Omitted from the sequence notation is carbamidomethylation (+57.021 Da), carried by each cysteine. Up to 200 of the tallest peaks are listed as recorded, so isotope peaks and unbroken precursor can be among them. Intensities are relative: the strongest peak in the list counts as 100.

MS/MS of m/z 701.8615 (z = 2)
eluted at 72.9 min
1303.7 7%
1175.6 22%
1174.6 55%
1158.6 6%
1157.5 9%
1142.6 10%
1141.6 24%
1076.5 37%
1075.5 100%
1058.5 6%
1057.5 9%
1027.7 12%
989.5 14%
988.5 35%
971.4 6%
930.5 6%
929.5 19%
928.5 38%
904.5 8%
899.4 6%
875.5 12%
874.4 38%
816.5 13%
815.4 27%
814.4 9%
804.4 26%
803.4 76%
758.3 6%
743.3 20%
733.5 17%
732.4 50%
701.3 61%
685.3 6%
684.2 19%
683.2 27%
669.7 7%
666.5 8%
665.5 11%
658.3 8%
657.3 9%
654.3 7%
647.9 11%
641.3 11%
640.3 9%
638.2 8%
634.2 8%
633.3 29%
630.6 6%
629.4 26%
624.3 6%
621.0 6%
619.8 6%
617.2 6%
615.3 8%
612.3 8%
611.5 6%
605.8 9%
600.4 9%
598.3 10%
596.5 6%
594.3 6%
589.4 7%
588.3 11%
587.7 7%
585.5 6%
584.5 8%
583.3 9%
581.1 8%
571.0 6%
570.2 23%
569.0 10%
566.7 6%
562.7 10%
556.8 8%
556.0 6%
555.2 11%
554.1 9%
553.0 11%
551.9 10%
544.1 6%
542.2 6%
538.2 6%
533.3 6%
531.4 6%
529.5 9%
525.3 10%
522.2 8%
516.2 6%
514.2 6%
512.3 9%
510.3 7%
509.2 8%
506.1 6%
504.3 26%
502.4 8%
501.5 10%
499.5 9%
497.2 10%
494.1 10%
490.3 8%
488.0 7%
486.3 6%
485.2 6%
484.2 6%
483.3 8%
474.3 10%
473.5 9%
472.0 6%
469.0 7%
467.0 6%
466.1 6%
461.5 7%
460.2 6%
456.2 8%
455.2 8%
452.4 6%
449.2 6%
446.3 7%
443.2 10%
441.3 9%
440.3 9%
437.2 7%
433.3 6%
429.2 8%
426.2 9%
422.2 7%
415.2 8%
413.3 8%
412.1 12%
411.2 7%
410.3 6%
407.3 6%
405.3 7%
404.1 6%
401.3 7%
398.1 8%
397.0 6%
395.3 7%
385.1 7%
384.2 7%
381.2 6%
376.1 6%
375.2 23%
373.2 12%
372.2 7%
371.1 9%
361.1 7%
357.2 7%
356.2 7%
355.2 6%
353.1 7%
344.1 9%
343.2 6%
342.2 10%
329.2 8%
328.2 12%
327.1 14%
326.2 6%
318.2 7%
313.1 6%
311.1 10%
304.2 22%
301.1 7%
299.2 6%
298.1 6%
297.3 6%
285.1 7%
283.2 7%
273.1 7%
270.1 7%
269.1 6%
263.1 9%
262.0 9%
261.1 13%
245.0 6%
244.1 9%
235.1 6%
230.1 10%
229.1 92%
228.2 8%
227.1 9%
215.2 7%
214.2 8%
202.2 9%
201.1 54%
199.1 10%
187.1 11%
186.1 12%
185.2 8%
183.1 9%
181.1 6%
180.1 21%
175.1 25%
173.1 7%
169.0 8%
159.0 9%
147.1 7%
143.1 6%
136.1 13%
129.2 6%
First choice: VEVSNAAVESLER
Posterior probability: 99%
PTMs: none; Monoisotopic mass: 1401.7100 Da; Share of listed intensity explained: 34%; Backbone bonds with an ion: 11 of 12; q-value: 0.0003; Protein: Phragmoplastin (LOC101246142, A0A3Q7GIC1); Location: 454-466; Order taken from the database: S10-L11
Ions assigned:
y1: 175.1
a2: 201.1
b2: 229.1
y2: 304.2
b3: 328.2
b4: 415.2
y4: 504.3
b6-NH3: 583.3
b6: 600.4
y5-H2O: 615.3
y5: 633.3
y5+i: 634.2
b7-NH3: 654.3
y6: 732.4
y6+i: 733.5
y7: 803.4
y7+i: 804.4
y8: 874.4
y8+i: 875.5
b9: 899.4
y9-NH3: 971.4
y9: 988.5
y9+i: 989.5
y10-H2O: 1057.5
y10: 1075.5
y10+i: 1076.5
y11: 1174.6
y11+i: 1175.6
y12: 1303.7

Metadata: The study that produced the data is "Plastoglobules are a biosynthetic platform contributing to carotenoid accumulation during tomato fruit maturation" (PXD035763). Species sampled: Solanum lycopersicum. Plastoglobules isolated by sucrose gradient flotation, acetone precipitated, miST digestion with LysC/trypsin, SCX cleanup, nanoLC-MS/MS on Orbitrap Exploris 480. The protease here was trypsin. The mass spectrometer was Orbitrap Exploris 480. Expect fragment mass errors of up to 0.5 m/z.